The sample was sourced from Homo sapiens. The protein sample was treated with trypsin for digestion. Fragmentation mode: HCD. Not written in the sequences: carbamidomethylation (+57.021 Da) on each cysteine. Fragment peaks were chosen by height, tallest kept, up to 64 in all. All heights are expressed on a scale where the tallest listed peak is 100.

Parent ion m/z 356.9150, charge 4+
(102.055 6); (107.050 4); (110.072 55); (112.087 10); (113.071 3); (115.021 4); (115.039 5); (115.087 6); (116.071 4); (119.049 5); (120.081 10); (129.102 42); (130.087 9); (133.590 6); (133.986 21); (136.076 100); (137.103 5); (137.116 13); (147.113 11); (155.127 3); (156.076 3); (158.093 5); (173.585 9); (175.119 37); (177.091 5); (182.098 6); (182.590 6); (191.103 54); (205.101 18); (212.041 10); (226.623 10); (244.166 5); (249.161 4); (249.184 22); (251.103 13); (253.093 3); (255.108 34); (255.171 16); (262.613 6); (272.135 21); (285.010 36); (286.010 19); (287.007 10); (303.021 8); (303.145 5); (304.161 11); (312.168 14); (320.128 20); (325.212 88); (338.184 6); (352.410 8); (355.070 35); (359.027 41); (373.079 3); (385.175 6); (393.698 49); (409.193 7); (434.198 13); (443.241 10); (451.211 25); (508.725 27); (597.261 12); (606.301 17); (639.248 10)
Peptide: DRHDDYYRER - 99%
Theoretical neutral mass: 1423.6229 Da; Error: +5.6 ppm; Matched intensity: 45%; Measured neutral mass: 1423.631 Da; Residues the ladder does not order: D1-R2, Y7-R8
Annotated peaks: 175.119 (y1); 304.161 (y2); 312.168 (y4 2+); 393.698 (y5 2+); 451.211 (y6 2+); 508.725 (y7 2+); 385.175 (y8 3+); 272.135 (b2); 409.193 (b3); 205.101 (b3 2+); 262.613 (b4 2+); 639.248 (b5); 320.128 (b5 2+); 158.093 (y1-NH3); 606.301 (y4-NH3); 255.108 (b2-NH3); 352.410 (prec-H2O 4+); 253.093 (HD internal); 102.055 (imm. E); 110.072 (imm. H); 112.087 (imm. R-NH3); 136.076 (imm. Y)